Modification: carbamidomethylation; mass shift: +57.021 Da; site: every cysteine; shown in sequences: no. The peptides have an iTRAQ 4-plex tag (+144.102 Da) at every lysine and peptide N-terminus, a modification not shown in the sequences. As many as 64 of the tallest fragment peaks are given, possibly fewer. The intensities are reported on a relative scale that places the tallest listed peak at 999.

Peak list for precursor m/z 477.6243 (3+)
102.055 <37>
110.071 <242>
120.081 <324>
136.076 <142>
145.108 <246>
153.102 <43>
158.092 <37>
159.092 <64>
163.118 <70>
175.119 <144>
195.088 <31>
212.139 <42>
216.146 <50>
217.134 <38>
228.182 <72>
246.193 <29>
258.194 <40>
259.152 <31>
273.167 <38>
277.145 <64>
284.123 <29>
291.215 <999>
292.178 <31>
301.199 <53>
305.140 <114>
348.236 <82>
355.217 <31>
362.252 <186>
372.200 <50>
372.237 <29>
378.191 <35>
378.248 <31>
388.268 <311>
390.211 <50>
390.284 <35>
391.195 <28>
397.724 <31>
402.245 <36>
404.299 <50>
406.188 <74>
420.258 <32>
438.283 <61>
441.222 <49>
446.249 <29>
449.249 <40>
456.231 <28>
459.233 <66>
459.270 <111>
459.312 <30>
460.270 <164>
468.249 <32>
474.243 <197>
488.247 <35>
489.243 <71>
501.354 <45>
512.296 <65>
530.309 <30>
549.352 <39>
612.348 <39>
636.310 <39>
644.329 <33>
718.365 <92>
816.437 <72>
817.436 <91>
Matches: {"NSQPFVLLPK": 0.99}
Chemical formula: C62[13C]6H111N15[15N]2O16 | Monoisotopic mass: 1429.8537 Da | Intensity explained: 43% | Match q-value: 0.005 | Source protein: Protein Niban 1 (Niban1, Q3UW53) | Protein positions: 150-159 | Taxon: Mus musculus | Precursor neutral mass: 1429.851 Da | Order taken from the database: S2-Q3, P4-F5
Assigned peaks: 291.22 [y1] | 120.08 [imm F] | 388.27 [y2] | 145.11 [tag ion] | 474.24 [b3] | 718.37 [b5] | 817.44 [b6] | 501.35 [y3] | 259.15 [b1] | 446.25 [a3] | 456.23 [b3-H2O]

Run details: The biological material was derived from Mus musculus. Sample details: material: sperm; itraq mix: Cmtm4 knockout and wild type. Proteins were digested with trypsin. Tandem mass spectra were obtained on Q Exactive.